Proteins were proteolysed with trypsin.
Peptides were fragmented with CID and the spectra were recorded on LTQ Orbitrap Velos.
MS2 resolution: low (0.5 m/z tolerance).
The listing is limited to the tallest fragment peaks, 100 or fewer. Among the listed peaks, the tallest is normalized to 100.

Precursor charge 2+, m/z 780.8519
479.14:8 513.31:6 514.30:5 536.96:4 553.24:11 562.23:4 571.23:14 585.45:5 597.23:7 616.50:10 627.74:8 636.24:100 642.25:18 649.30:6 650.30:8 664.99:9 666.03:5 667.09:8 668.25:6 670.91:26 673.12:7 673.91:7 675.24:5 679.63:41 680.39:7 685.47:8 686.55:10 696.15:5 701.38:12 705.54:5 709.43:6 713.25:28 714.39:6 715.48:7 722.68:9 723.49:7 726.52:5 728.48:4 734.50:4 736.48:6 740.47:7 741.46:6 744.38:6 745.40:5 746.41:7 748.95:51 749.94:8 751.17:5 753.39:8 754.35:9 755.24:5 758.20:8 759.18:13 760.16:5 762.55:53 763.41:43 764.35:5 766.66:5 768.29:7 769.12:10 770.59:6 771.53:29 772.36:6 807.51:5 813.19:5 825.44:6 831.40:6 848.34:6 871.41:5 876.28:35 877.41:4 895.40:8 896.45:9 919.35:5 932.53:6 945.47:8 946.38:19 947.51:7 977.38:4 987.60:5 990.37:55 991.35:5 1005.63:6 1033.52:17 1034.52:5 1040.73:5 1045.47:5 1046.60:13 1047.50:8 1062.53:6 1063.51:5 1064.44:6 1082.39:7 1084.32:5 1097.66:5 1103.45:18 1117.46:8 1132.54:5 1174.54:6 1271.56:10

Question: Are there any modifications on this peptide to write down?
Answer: No modification to report.

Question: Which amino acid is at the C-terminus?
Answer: Lysine (K)

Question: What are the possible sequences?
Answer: SDSPALNYAYNSMK
Assignment confidence: 0.99
Close rivals: -

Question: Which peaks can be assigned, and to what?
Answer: 636.24 = y11++ | 990.37 = y8 | 679.63 = y12++ | 876.28 = y7 | 713.25 = y6 | 670.91 = y12-H2O++ | 1103.45 = y9 | 642.25 = y5 | 571.23 = b6 | 553.24 = b6-H2O | 1271.56 = y11 | 479.14 = y4 | 1082.39 = b10 | 1064.44 = b10-H2O | 1174.54 = y10 | 848.34 = b8 | 714.39 = y6 13C | 919.35 = b9 | 991.35 = y8 13C | 877.41 = y7 13C

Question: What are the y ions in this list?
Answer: y4, y5, y6, y7, y8, y9, y10, y11 and y12.